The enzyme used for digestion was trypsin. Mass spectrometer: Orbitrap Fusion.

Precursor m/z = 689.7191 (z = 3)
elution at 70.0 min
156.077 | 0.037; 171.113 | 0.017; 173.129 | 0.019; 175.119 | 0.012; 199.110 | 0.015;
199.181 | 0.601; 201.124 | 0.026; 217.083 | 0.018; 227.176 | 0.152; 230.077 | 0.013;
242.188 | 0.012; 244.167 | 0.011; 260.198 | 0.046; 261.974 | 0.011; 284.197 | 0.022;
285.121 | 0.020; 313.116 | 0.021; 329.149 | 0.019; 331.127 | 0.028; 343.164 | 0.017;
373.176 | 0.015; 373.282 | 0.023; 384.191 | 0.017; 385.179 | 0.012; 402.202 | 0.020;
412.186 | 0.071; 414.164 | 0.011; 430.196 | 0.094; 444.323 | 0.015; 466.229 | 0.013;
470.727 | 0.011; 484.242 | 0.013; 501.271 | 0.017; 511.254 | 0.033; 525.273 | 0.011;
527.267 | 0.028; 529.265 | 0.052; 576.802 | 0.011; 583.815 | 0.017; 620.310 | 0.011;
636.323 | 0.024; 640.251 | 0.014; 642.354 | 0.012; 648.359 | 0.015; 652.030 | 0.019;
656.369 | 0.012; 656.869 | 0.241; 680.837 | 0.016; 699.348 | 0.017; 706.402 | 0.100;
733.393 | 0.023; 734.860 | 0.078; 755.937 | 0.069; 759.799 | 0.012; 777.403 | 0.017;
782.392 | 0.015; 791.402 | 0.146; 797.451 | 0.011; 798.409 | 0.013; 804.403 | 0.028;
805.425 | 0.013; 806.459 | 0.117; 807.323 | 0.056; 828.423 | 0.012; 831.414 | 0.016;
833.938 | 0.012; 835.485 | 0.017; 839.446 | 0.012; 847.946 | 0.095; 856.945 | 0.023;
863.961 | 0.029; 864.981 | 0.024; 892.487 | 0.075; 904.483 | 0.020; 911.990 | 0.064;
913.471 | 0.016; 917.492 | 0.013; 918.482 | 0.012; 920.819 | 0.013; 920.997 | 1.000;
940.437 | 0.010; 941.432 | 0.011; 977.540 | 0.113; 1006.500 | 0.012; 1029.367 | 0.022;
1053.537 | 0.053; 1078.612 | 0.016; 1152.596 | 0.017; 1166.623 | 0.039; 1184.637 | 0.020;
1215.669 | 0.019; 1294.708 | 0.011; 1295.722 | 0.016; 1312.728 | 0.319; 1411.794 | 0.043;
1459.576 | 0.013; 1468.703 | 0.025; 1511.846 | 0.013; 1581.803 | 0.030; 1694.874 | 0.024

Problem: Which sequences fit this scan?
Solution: IIGGDTVVPHSRPYMALLK
Estimated probability: 99%

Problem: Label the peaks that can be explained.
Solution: 171.11 = internal-IG, 173.13 = internal-TV-CO, 199.18 = a2, 201.12 = internal-TV, 217.08 = internal-DT, 227.18 = b2, 230.08 = internal-GGD, 242.19 = y2-H2O, 260.20 = y2, 284.20 = b3, 331.13 = internal-GGDT, 343.16 = internal-IGGD, 373.18 = internal-GDTV, 373.28 = y3, 444.32 = y4, 648.36 = y11-NH3 2+, 652.03 = y18 3+, 656.37 = b7, 656.87 = y11 2+, 706.40 = y12 2+, 755.94 = y13 2+, 797.45 = y14-H2O 2+, 806.46 = y14 2+, 835.49 = y7, 847.95 = b16 2+, 892.49 = y16 2+, 904.48 = b17 2+, 911.99 = y17-H2O 2+, 921.00 = y17 2+, 977.54 = y18 2+, 1078.61 = y9, 1215.67 = y10, 1294.71 = y11-H2O, 1295.72 = y11-H2O isotope, 1312.73 = y11, 1411.79 = y12, 1694.87 = b16